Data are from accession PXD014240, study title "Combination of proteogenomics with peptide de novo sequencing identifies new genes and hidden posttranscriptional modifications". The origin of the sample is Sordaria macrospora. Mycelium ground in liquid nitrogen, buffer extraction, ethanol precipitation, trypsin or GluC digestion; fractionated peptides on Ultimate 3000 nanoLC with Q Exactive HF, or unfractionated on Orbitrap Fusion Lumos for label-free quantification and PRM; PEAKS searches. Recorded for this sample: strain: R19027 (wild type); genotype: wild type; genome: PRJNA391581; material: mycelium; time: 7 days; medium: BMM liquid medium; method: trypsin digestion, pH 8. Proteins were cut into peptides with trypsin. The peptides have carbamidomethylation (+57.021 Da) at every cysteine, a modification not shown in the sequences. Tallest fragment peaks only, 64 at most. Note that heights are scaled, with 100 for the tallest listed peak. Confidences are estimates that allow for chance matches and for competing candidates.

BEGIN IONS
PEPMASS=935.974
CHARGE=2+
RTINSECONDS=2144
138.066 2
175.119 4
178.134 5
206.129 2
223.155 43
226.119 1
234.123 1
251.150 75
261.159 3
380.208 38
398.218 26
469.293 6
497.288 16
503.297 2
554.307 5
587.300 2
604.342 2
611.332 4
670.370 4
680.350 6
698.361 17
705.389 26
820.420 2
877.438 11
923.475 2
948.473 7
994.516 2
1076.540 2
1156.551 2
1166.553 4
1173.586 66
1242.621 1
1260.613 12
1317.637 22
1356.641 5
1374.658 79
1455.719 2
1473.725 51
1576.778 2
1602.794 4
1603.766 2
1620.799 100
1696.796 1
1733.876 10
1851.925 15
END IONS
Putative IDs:
1. HLFVGGSPQAGDTTTNLR, 0.99
Calculated monoisotopic mass: 1869.9333 Da; Share of listed intensity explained: 96%; Bond coverage: 15 of 17; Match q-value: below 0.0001; Measured neutral mass: 1869.933 Da; Order not shown by the fragments: T15-L17
Ions assigned: 175.119 is y1; 223.155 is a2; 226.119 is PQ internal; 251.150 is b2; 261.159 is LF internal; 380.208 is b3-H2O; 398.218 is b3; 469.293 is a4; 497.288 is b4; 503.297 is y4; 554.307 is b5; 587.300 is y11++; 604.342 is y5; 611.332 is b6; 670.370 is a7; 680.350 is b7-H2O; 698.361 is b7; 705.389 is y6; 820.420 is y7; 877.438 is y8; 923.475 is b9; 948.473 is y9; 994.516 is b10; 1076.540 is y10; 1156.551 is y11-NH3; 1166.553 is b12; 1173.586 is y11; 1242.621 is y12-H2O; 1260.613 is y12; 1317.637 is y13; 1356.641 is y14-H2O; 1374.658 is y14; 1455.719 is y15-H2O; 1473.725 is y15; 1602.794 is y16-H2O; 1603.766 is y16-NH3; 1620.799 is y16; 1733.876 is y17